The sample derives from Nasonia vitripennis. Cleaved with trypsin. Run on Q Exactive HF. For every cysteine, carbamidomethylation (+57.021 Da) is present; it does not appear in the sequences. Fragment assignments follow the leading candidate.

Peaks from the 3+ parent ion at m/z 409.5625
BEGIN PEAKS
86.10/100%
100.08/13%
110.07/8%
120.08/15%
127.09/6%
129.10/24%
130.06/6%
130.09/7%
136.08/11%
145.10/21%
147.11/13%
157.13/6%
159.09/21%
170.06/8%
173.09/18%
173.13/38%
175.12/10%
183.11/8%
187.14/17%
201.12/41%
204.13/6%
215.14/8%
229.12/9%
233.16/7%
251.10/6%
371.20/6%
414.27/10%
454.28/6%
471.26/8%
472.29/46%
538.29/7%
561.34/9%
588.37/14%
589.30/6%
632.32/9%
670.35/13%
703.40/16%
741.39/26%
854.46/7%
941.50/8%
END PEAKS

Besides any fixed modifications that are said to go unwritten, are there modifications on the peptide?
No, there is none to report.

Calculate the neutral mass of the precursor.
1225.666 Da, from (m/z − 1.00728) × 3.

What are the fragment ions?
| m/z | ion |
|---|---|
| 147.11 | y1 +K |
| 204.13 | y2 +G |
| 454.28 | y4 +HI |
| 670.35 | y6 +TD |
| 741.39 | y7 +A |
| 371.20 | y7^2 |
| 854.46 | y8 +L |
| 941.50 | y9 +S |
| 471.26 | y9^2 |
| 173.09 | b2 +AT |
| 129.10 | y1-H2O |
| 130.09 | y1-NH3 |
| 145.10 | a2 |
| 86.10 | immonium L/I |
| 110.07 | immonium H |

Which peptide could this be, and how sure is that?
{"ATLSLATDHIGK": "99%"}

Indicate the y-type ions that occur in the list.
y1, y2, y4, y6, y7, y8 and y9.

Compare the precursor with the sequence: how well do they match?
The calculated value is m/z 409.5628, and the resulting error is -0.8 ppm.

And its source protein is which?
Cadherin domain-containing protein (100118623, A0A7M7IVW8), residues 277 to 288.

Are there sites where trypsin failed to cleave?
No, none.